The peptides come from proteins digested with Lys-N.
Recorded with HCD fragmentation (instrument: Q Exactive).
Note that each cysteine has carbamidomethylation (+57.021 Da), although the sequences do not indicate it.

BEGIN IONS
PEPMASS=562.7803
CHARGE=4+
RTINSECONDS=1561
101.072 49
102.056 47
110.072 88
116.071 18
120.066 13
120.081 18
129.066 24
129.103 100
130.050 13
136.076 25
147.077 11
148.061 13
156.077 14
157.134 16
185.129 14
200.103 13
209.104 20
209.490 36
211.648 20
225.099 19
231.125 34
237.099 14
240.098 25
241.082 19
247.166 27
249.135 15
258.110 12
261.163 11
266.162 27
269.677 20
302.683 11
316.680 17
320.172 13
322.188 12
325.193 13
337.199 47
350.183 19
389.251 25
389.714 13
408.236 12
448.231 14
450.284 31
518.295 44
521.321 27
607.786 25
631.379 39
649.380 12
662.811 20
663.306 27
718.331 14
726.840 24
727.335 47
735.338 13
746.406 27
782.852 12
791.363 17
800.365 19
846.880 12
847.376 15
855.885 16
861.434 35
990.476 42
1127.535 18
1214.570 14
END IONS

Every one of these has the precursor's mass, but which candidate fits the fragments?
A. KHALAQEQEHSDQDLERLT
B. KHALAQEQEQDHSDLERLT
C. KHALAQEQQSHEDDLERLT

C - KHALAQEQQSHEDDLERLT.

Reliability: 99%
Peaks accounted for: imm Q (101.07); y1-H2O (102.06); imm H (110.07); y1 (120.07); internal AL-CO (157.13); internal AL (185.13); internal AQ (200.10); internal HA (209.10); internal SH (225.10); internal QE-H2O (240.10); b2-NH3 (249.14); internal QE (258.11); b5(2+) (261.16); b2 (266.16); b6-NH3(2+) (316.68); b3-NH3 (320.17); internal HAL (322.19); b6(2+) (325.19); b3 (337.20); y3 (389.25); b7(2+) (389.71); b4 (450.28); y4 (518.30); b5 (521.32); y10(2+) (607.79); y5 (631.38); b6 (649.38); y11-H2O(2+) (662.81); y11-NH3(2+) (663.31); y12-H2O(2+) (726.84); y12-NH3(2+) (727.34); y6 (746.41); y13-H2O(2+) (791.36); y13(2+) (800.37); y14-NH3(2+) (855.89); y7 (861.43); y8 (990.48); y9 (1127.54); y10 (1214.57)